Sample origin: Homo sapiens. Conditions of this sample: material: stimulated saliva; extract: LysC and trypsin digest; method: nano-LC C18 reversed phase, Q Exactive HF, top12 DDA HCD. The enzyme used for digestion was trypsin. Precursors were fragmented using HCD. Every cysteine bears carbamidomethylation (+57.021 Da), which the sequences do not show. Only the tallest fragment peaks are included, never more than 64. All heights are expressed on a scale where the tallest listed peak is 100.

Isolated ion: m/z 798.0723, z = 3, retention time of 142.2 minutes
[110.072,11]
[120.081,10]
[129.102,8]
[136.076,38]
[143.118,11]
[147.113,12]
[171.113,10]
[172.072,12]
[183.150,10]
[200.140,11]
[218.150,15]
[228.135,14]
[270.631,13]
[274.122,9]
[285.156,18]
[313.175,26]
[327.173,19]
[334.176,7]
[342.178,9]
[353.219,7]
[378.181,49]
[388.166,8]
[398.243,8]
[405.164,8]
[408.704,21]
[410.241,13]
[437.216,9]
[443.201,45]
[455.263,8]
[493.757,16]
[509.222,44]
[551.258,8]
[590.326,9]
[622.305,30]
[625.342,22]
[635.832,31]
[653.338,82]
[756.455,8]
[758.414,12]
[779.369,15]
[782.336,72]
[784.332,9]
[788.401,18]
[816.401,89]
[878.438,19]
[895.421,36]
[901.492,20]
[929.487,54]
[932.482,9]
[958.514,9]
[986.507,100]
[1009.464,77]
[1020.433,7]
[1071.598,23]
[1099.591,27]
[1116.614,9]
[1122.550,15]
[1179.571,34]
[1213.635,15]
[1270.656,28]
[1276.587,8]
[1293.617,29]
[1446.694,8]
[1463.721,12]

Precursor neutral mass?
Result 2391.195 Da; calc: (m/z − 1.00728) × 3.

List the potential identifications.
DRGNPIYLGLNGLNLCLMCAK
Confidence in the match: firm

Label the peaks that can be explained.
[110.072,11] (unassigned)
[120.081,10] (unassigned)
[129.102,8] (y1-H2O)
[136.076,38] (Y immonium)
[143.118,11] (internal LG-CO)
[147.113,12] (y1)
[171.113,10] (internal LG)
[172.072,12] (internal GN)
[183.150,10] (unassigned)
[200.140,11] (y2-H2O)
[218.150,15] (y2)
[228.135,14] (internal LN)
[270.631,13] (b5(2+))
[274.122,9] (internal LC)
[285.156,18] (internal GLN)
[313.175,26] (unassigned)
[327.173,19] (b6(2+))
[334.176,7] (internal YLG)
[342.178,9] (internal GLNG)
[353.219,7] (unassigned)
[378.181,49] (y3)
[388.166,8] (internal NLC)
[398.243,8] (internal LGLN)
[405.164,8] (internal CLM)
[408.704,21] (b7(2+))
[410.241,13] (unassigned)
[437.216,9] (unassigned)
[443.201,45] (b4)
[455.263,8] (unassigned)
[493.757,16] (b9(2+))
[509.222,44] (y4)
[551.258,8] (unassigned)
[590.326,9] (unassigned)
[622.305,30] (y5)
[625.342,22] (a6)
[635.832,31] (b12(2+))
[653.338,82] (b6)
[756.455,8] (unassigned)
[758.414,12] (unassigned)
[779.369,15] (unassigned)
[782.336,72] (y6)
[784.332,9] (unassigned)
[788.401,18] (a7)
[816.401,89] (b7)
[878.438,19] (unassigned)
[895.421,36] (y7)
[901.492,20] (a8)
[929.487,54] (b8)
[932.482,9] (unassigned)
[958.514,9] (a9)
[986.507,100] (b9)
[1009.464,77] (y8)
[1020.433,7] (unassigned)
[1071.598,23] (a10)
[1099.591,27] (b10)
[1116.614,9] (unassigned)
[1122.550,15] (y9)
[1179.571,34] (y10)
[1213.635,15] (b11)
[1270.656,28] (b12)
[1276.587,8] (y11-NH3)
[1293.617,29] (y11)
[1446.694,8] (y13-NH3)
[1463.721,12] (y13)

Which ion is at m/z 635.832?
The signal at m/z 635.832 is annotated b12(2+): the first 12 residues (DRGNPIYLGLNG), charge 2+.

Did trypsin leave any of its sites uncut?
The count is 1, after R2.

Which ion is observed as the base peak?
m/z 986.507 is identified as b9, representing the first 9 residues (DRGNPIYLG), charge 1+.

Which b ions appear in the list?
b4, b5, b6, b7, b8, b9, b10, b11 and b12.